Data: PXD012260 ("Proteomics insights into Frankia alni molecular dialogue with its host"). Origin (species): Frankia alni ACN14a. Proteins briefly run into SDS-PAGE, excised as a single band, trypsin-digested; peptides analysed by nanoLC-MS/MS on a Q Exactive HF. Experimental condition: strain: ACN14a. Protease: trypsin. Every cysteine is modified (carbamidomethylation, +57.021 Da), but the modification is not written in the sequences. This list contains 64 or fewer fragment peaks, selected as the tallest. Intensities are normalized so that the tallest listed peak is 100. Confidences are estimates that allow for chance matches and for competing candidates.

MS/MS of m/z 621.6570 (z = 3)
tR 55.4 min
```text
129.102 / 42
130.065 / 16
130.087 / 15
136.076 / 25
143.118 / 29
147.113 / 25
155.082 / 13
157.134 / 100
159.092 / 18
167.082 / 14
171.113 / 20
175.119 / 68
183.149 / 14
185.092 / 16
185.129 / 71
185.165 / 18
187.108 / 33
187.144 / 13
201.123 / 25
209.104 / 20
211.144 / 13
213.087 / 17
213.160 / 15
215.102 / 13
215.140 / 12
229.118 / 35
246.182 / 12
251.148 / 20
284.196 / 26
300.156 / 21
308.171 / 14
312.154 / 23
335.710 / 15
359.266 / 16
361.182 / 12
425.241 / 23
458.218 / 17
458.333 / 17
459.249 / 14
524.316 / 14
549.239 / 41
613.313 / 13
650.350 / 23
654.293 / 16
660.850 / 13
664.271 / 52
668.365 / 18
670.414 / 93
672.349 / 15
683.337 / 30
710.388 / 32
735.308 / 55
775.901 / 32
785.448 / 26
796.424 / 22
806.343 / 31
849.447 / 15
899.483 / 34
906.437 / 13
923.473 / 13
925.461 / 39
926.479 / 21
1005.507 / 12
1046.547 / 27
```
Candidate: AIVEATTMFNDPDVLVK
Estimated confidence: 0.99
Alternatives: none found
Modified residues: none; Formula: C83H135N19O27S; Monoisotopic mass: 1861.9496 Da; Precursor error: -0.2 ppm; Matched intensity: 37%; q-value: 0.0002; Organism: Frankia alni; Order taken from the database: A1-I2, E4-M8, P12-D13
Fragment annotation: 129.102 (y1-18), 130.087 (y1-17), 147.113 (y1), 157.134 (a2), 185.129 (b2), 246.182 (y2), 284.196 (b3), 300.156 (VEA internal), 312.154 (PDV internal), 335.710 (y6^2+), 359.266 (y3), 425.241 (PDVL internal), 458.333 (y4), 668.365 (b7-18), 670.414 (y6), 785.448 (y7), 899.483 (y8), 1046.547 (y9)